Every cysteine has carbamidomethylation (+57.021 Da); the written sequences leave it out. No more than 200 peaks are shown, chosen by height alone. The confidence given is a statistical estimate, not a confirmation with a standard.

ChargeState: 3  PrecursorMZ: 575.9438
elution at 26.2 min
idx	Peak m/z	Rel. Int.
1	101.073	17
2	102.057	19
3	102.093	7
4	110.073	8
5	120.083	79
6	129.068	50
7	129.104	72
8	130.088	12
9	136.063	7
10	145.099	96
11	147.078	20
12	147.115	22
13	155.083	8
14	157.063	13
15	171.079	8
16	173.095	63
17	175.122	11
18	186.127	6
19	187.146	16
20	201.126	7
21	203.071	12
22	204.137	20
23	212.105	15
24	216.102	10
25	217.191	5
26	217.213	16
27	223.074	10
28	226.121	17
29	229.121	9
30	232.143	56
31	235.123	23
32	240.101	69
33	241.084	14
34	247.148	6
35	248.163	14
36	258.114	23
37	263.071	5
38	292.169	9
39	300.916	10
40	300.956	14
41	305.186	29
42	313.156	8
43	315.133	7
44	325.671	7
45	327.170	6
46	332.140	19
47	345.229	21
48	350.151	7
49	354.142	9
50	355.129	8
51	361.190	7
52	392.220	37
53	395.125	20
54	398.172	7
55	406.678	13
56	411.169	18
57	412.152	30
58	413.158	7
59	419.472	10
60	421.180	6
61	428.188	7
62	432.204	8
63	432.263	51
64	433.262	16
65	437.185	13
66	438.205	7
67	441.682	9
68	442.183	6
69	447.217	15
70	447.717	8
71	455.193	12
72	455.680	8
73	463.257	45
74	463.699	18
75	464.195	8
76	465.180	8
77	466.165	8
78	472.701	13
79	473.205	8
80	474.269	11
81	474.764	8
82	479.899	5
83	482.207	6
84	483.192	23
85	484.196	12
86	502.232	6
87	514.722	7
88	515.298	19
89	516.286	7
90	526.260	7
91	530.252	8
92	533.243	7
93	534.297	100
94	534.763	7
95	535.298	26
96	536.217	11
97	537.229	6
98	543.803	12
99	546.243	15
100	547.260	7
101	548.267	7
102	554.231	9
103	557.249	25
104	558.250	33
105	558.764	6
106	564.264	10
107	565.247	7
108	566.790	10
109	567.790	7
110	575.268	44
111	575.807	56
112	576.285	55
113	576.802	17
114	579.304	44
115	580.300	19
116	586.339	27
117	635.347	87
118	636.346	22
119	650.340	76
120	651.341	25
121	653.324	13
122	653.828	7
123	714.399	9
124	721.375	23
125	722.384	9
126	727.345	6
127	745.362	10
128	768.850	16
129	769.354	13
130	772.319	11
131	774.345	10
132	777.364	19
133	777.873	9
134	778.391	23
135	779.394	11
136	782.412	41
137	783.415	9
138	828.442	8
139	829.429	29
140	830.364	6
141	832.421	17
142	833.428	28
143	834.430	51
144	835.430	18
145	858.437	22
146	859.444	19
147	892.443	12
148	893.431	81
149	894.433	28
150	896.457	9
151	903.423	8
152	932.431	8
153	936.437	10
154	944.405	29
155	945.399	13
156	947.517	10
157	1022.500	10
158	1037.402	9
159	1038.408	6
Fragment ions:
* 147.115 = y1
* 204.137 = y2
* 305.186 = y3
* 392.220 = y4
* 463.257 = y5
* 534.297 = y6
* 635.347 = y7
* 782.412 = y8
* 896.457 = y9
* 653.324 = y13^2
* 777.364 = y15^2
* 173.095 = b2
* 421.180 = b4
* 558.250 = b5
* 830.364 = b8
* 944.405 = b9
* 472.701 = b9^2
* 546.243 = b10^2
* 129.104 = y1-H2O
* 130.088 = y1-NH3
* 186.127 = y2-H2O
* 516.286 = y6-H2O
* 745.362 = y15-CH4SO^2
* 768.850 = y15-NH3^2
* 155.083 = b2-H2O
* 406.678 = b8-H2O^2
* 463.699 = b9-H2O^2
* 464.195 = b9-NH3^2
* 537.229 = b10-H2O^2
* 145.099 = a2
* 110.073 = imm H
* 120.083 = imm F
* 473.205 = b9^2 isotope
* 535.298 = y6 isotope
* 636.346 = y7 isotope
* 653.828 = y13^2 isotope
* 769.354 = y15-NH3^2 isotope
* 777.873 = y15^2 isotope
* 783.415 = y8 isotope
Possible sequences:
#1 TATM(ox)HGNTNFTAASTGK	confident, 99%
Precursor mass error: +17.8 ppm | Intensity explained: 35% | Cleavages seen: 12 of 16 | Neutral mass: 1724.810 Da | Order taken from the database: T1-A2, T3-M4, G6-T8
Probably co-isolated: EQNGAAM(ox)SLGR [z=2] - y1 175.122, y2 232.143, b2 258.114, y3 345.229, y4 432.263, y5 579.304, y6 650.340, y7 721.375, y9 892.443

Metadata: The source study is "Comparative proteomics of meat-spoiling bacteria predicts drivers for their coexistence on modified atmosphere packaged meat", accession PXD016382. Conditions of this sample: material: bacterial cells; medium: meat simulation medium; time: exponential growth phase. The proteins underwent trypsin digestion. Recorded with HCD fragmentation (instrument: Q Exactive HF-X).